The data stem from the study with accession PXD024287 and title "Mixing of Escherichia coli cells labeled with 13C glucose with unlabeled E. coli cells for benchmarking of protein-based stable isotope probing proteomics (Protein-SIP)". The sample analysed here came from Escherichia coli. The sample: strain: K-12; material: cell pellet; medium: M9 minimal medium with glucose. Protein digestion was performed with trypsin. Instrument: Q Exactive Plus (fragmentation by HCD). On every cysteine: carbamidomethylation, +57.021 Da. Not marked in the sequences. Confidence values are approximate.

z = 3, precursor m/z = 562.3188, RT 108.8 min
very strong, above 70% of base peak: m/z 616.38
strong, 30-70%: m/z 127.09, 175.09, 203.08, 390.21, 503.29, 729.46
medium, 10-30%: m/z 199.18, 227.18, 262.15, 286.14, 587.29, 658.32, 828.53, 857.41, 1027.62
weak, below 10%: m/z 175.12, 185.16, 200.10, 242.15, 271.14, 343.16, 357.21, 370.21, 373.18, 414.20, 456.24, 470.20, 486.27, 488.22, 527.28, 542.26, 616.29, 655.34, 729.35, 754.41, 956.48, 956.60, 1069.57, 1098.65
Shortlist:
1. AMLGDVAAQVLLLQSR - 99%
Theoretical neutral mass: 1683.9342 Da; Precursor mass error: +0.2 ppm; Backbone bonds with an ion: 12 of 15; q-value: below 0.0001; Measured neutral mass: 1683.935 Da
Interpreted peaks: y1 +R at 175.12; y2 +S at 262.15; y3 +Q at 390.21; y4 +L at 503.29; y5 +L at 616.38; y6 +L at 729.46; y7 +V at 828.53; y9 +AQ at 1027.62; y10 +A at 1098.65; b2 +AM at 203.08; b5 +LGD at 488.22; b6 +V at 587.29; b7 +A at 658.32; b8 +A at 729.35; b9 +Q at 857.41; b10 +V at 956.48; b11 +L at 1069.57; y3-NH3 at 373.18; y4-NH3 at 486.27; b5-H2O at 470.20; a2 at 175.09; internal LL-CO at 199.18; internal AQ at 200.10; internal LL at 227.18; internal LQ at 242.15; internal AAQ at 271.14; internal LGD at 286.14; internal GDVA at 343.16; internal VAAQ at 370.21